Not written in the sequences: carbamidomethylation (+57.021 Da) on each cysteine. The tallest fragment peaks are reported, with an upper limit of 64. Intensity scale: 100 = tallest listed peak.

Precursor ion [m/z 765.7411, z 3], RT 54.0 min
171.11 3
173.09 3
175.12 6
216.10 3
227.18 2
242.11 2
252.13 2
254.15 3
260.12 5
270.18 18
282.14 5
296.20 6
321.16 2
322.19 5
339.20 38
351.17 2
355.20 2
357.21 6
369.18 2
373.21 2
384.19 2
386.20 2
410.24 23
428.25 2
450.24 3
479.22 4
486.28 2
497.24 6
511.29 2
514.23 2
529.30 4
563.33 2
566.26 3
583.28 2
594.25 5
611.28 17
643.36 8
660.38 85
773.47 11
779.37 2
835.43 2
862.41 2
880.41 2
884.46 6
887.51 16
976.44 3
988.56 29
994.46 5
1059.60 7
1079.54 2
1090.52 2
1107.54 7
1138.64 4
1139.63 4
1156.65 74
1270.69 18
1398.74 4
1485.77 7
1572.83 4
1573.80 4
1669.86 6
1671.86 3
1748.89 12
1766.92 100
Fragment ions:
175.12 → y1
322.19 → y2
450.24 → y3
563.33 → y4
660.38 → y5
773.47 → y6
887.51 → y7
988.56 → y8
1059.60 → y9
1156.65 → y10
1270.69 → y11
1398.74 → y12
1485.77 → y13
1572.83 → y14
1669.86 → y15
835.43 → y15(2+)
1766.92 → y16
270.18 → b2
357.21 → b3
428.25 → b4
529.30 → b5
643.36 → y5-NH3
1138.64 → y10-H2O
1139.63 → y10-NH3
1748.89 → y16-H2O
339.20 → b3-H2O
410.24 → b4-H2O
511.29 → b5-H2O
173.09 → int AT
216.10 → int SQ
242.11 → int SAT-H2O
260.12 → int SAT
282.14 → int PPS
369.18 → int PPSS
373.21 → int LSAT
384.19 → int NPAT
497.24 → int PPSSQ
514.23 → int PSSQN
611.28 → int PPSSQN
Suggested sequence: (+43.01)-LLSATPPSSQNPATNIPLQFR, 0.85 / something unlisted, 0.15
Elemental formula: C101H163N29O32; Calculated monoisotopic mass: 2294.2019 Da; Intensity explained: 88%; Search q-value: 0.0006; Source protein: Neutrophilic granule protein (Ngp, O08692); Organism: Mus musculus; Measured neutral mass: 2294.201 Da

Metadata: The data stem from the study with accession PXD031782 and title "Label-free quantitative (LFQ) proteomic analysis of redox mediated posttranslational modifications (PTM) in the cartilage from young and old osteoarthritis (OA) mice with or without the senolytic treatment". Origin (species): Mus musculus. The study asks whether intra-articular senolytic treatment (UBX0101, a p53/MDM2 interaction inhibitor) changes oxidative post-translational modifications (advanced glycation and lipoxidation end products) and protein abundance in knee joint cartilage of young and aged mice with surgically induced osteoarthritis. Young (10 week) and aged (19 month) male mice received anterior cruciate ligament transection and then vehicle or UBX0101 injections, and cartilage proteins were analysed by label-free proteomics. Recorded for this sample: strain: C57BL/6; material: knee joint cartilage; health: osteoarthritis (anterior cruciate ligament transection). Cleavage enzyme: trypsin. The instrument used was Q Exactive HF.